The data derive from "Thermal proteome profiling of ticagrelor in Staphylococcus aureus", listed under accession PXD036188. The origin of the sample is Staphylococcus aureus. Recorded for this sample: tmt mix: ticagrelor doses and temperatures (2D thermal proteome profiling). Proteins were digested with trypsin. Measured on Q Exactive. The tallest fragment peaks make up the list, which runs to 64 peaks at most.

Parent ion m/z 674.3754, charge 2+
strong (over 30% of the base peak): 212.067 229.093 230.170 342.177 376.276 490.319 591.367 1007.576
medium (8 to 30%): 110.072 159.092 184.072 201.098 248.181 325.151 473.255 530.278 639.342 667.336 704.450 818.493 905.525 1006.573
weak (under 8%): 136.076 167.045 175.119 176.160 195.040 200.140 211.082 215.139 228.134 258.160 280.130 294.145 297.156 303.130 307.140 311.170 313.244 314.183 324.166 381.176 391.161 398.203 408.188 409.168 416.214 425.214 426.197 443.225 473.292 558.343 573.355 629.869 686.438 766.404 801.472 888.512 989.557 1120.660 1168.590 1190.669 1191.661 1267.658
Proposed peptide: NNLTSNLTNK(tmt) (0.99)
Monoisotopic mass: 1346.7357 Da | Precursor mass error: +0.4 ppm | Intensity explained: 63% | Bonds covered: 8 of 9 | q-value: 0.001 | Measured neutral mass: 1346.736 Da | Order not shown by the fragments: none
Fragment annotation: 200.14 = internal NL-CO; 201.10 = a2; 211.08 = b2-H2O; 212.07 = b2-NH3; 215.14 = internal LT; 228.13 = internal NL; 229.09 = b2; 230.17 = whole tag; 303.13 = internal TSN; 314.18 = a3; 324.17 = b3-H2O; 325.15 = b3-NH3; 342.18 = b3; 376.28 = y1; 416.21 = internal NLTS; 425.21 = b4-H2O; 426.20 = b4-NH3; 443.23 = b4; 473.29 = y2-NH3; 490.32 = y2; 573.36 = y3-H2O; 591.37 = y3; 686.44 = y4-H2O; 704.45 = y4; 801.47 = y5-NH3; 818.49 = y5; 905.53 = y6; 1006.57 = y7